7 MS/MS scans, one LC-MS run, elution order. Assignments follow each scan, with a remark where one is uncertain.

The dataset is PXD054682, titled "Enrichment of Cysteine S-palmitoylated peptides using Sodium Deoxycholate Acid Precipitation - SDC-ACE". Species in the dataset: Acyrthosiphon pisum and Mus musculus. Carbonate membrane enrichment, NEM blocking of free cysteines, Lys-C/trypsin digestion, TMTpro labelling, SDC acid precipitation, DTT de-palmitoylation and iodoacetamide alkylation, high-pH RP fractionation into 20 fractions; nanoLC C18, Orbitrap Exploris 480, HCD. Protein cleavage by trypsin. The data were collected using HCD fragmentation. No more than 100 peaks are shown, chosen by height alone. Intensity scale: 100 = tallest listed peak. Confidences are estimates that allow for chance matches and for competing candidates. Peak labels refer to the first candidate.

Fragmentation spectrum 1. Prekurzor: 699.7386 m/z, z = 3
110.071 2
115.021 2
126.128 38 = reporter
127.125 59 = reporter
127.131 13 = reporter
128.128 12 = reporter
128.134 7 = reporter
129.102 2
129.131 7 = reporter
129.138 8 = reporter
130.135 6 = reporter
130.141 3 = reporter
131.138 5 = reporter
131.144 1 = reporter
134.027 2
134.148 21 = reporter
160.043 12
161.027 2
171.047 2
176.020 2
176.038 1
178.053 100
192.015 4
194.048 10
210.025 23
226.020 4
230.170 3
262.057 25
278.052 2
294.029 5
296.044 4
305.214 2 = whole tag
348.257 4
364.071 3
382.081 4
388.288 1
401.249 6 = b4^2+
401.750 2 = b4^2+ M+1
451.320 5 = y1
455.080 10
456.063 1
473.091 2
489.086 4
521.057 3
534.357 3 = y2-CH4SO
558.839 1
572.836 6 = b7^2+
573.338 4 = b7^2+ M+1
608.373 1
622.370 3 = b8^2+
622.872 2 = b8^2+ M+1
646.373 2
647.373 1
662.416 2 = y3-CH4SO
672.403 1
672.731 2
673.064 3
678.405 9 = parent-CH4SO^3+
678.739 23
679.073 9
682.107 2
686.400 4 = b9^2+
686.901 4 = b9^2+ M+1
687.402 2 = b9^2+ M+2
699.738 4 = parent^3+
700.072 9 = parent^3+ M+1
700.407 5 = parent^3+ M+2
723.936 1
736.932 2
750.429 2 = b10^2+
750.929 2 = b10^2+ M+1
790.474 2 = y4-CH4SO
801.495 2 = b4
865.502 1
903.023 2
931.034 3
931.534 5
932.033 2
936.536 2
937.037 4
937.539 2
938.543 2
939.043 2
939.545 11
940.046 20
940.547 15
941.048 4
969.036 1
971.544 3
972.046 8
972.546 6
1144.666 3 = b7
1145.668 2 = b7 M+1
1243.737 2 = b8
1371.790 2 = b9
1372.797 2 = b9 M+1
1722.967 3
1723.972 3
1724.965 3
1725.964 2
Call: RK[TMTpro]PDTIEVQQM[Oxidation]K[TMTpro]
Probability correct: 90%
Other contenders: nothing close

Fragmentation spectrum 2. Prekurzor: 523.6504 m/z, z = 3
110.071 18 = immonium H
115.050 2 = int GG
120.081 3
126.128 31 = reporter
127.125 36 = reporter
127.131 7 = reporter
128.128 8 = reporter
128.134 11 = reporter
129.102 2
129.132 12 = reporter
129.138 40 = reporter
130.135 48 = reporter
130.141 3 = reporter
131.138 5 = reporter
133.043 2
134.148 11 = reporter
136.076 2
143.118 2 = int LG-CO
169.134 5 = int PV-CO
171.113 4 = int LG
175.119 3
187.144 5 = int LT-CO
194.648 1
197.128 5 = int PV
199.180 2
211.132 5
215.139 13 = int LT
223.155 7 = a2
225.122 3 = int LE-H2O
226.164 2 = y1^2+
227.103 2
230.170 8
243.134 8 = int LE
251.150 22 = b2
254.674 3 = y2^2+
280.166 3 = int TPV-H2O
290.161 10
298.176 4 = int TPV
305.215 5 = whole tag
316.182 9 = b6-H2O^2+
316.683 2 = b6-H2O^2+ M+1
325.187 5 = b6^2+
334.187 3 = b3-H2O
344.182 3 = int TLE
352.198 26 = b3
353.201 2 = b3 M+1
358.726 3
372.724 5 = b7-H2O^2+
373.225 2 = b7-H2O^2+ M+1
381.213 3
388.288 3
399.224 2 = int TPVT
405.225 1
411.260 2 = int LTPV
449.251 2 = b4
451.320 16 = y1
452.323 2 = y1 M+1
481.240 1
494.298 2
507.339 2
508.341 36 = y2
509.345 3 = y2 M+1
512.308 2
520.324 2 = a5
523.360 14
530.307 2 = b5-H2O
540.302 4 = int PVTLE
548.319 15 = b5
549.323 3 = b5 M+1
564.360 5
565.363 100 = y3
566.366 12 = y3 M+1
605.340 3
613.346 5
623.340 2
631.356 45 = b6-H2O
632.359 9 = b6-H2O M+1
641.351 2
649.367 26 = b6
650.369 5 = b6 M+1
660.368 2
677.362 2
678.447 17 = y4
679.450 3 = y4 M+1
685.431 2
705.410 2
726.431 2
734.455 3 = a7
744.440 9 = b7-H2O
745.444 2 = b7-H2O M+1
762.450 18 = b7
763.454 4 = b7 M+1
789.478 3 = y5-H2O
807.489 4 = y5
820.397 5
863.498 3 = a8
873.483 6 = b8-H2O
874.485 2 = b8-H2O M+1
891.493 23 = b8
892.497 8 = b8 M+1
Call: HLTPVTLELGGK[TMTpro]
Probability correct: 99%
Other contenders: nothing close

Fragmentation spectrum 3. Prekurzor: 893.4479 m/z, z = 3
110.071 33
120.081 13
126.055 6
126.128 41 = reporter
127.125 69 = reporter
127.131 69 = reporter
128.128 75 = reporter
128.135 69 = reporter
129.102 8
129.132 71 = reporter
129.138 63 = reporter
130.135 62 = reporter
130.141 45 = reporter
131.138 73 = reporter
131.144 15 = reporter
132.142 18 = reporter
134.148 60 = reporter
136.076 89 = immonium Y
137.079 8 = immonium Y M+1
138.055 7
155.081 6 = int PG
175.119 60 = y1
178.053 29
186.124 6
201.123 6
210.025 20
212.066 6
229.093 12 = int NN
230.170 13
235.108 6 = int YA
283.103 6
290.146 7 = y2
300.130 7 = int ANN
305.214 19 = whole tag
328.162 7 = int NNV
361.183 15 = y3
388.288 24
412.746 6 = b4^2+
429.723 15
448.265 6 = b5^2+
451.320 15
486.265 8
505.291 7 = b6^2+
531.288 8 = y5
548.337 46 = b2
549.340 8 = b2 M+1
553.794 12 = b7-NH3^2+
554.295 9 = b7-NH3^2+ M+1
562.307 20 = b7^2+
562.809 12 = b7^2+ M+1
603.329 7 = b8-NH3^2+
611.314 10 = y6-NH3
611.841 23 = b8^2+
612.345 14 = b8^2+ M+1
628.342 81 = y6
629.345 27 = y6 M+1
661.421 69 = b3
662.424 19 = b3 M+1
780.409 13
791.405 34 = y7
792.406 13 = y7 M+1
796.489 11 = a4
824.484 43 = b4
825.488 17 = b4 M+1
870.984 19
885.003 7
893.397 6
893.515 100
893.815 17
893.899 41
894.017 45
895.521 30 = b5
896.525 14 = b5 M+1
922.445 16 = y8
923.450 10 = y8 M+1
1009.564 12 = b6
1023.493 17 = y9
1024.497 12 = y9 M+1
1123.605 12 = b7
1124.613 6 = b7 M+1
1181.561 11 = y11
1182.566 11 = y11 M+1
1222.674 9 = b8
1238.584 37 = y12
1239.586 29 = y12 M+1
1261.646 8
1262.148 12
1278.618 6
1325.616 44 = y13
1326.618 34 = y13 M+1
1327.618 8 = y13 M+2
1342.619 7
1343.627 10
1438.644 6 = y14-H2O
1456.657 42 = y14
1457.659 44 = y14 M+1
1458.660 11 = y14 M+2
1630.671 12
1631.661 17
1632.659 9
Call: K[TMTpro]DLYANNVMSGGTTMYPGIADR
Probability correct: 99%
Other contenders: nothing close

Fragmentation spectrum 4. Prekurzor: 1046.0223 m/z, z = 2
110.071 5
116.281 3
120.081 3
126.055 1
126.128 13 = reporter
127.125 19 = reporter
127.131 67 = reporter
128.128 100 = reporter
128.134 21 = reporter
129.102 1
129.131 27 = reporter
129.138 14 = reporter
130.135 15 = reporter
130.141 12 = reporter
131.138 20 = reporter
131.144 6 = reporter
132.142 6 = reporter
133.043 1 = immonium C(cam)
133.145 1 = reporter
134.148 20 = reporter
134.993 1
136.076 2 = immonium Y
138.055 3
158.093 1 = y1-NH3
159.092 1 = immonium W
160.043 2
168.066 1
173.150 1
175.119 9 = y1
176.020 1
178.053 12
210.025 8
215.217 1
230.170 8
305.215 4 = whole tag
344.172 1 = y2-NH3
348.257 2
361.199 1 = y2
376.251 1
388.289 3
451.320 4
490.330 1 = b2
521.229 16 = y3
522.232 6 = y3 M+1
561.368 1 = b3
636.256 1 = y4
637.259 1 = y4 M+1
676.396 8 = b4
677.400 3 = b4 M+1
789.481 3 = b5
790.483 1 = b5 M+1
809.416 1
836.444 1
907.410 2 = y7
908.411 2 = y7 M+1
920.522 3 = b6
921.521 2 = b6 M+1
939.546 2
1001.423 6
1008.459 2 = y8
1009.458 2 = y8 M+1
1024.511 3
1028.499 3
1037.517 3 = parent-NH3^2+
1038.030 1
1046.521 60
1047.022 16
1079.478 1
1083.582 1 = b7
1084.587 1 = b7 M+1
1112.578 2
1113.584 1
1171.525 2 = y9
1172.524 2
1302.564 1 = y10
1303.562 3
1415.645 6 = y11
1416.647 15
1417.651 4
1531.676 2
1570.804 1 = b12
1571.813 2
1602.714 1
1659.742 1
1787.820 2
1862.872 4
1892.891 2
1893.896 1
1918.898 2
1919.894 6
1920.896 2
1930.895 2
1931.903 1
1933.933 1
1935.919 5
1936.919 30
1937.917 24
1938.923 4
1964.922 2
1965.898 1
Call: [TMTpro]-KGADIMYTGTLDC[Carbamidomethyl]WR
Probability correct: 90%
Other contenders: K[TMTpro]GADIMYTGTLDC[Carbamidomethyl]WR (confidence 10%)
The fragments leave the site open.

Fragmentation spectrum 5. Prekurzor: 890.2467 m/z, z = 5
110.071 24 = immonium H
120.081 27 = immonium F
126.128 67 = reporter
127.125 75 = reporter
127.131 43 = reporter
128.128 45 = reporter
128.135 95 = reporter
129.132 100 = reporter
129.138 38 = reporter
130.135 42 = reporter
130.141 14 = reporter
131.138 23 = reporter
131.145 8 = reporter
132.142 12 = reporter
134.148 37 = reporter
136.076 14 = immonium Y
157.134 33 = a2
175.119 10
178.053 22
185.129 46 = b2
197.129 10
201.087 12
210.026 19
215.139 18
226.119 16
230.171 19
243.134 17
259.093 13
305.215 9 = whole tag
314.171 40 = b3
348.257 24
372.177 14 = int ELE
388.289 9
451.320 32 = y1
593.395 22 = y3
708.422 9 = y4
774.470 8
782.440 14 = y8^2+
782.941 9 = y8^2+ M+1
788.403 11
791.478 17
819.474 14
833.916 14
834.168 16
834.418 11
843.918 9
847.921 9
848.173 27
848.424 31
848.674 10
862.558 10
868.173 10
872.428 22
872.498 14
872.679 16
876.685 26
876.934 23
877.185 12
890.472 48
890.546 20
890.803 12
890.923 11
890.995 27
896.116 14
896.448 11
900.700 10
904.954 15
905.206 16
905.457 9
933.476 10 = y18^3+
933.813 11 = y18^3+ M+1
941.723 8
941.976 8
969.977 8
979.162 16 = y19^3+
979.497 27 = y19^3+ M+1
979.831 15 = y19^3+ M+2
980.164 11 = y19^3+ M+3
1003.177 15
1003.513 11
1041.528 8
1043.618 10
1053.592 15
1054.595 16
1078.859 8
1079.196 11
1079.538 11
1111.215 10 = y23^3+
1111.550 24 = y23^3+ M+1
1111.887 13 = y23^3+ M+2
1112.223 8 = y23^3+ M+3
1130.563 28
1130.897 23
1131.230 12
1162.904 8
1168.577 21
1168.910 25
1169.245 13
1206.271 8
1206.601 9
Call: LAELEEFINGPNNAHIQQVGDRC[Carbamidomethyl]YDEK[TMTpro]MYDAAK[TMTpro]
Probability correct: 90%
Other contenders: nothing close

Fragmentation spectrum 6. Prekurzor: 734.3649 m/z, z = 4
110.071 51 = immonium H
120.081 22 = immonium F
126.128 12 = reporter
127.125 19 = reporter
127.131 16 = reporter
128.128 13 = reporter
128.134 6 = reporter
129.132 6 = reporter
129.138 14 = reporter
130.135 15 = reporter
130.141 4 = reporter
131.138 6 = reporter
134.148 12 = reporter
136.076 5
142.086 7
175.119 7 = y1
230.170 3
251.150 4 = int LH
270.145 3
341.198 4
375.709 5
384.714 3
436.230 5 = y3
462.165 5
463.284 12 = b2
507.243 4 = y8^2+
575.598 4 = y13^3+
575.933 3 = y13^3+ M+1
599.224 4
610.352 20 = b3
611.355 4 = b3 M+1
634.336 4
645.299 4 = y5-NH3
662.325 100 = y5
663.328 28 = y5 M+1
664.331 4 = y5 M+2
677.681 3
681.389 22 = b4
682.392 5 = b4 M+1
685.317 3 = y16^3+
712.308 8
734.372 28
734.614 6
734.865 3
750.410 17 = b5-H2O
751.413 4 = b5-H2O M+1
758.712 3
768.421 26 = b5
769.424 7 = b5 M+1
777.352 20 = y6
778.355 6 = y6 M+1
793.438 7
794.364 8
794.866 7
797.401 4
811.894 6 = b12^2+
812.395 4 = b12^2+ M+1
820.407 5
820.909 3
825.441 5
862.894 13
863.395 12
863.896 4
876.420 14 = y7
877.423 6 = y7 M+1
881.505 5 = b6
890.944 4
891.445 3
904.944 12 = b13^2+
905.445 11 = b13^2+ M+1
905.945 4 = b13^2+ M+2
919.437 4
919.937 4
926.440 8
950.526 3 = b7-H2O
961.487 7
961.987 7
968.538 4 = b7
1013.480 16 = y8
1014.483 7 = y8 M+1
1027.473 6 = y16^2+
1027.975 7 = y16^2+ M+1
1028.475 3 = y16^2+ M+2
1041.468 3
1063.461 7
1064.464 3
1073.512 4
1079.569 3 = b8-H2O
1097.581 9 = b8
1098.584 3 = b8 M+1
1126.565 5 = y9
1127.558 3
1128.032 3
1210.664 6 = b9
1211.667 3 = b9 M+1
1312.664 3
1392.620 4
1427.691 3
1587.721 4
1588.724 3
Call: [TMTpro]-GTFASLSELHC[Carbamidomethyl]DWLHVDPENFR
Probability correct: 75%
Other contenders: nothing close

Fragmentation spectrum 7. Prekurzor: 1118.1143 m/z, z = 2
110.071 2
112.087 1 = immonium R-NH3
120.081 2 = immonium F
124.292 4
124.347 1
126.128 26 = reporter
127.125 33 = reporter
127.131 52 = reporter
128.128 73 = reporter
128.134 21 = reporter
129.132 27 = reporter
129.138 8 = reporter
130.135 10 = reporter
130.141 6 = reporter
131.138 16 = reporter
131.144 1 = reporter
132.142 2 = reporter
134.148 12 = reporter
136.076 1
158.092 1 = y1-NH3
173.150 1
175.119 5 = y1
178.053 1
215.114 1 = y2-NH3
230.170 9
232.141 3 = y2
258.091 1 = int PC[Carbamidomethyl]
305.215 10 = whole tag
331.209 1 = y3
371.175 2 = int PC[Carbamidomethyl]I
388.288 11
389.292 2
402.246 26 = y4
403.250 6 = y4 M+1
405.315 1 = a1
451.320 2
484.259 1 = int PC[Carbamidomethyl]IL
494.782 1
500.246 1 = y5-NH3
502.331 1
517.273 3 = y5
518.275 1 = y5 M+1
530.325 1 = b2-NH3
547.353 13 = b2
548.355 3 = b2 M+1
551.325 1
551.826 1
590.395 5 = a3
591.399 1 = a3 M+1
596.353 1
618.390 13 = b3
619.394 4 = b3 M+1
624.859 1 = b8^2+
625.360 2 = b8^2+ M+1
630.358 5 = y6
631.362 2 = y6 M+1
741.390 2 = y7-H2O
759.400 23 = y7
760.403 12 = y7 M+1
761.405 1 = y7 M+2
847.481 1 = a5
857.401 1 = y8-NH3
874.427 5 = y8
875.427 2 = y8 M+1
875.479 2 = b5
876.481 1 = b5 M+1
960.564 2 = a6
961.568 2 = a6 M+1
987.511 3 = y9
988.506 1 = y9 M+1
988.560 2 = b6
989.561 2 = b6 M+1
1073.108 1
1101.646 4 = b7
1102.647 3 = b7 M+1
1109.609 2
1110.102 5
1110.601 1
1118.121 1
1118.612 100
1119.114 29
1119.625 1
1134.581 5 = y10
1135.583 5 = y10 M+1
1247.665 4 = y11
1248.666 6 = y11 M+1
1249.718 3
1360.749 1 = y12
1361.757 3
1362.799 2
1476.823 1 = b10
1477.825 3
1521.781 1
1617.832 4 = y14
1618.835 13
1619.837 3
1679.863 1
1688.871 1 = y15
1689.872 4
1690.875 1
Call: K[TMTpro]NAPC[Carbamidomethyl]ILFIDEIDAVGR
Probability correct: 55%
Other contenders: [TMTpro]-KNAPC[Carbamidomethyl]ILFIDEIDAVGR (confidence 45%)
The fragments leave the site open.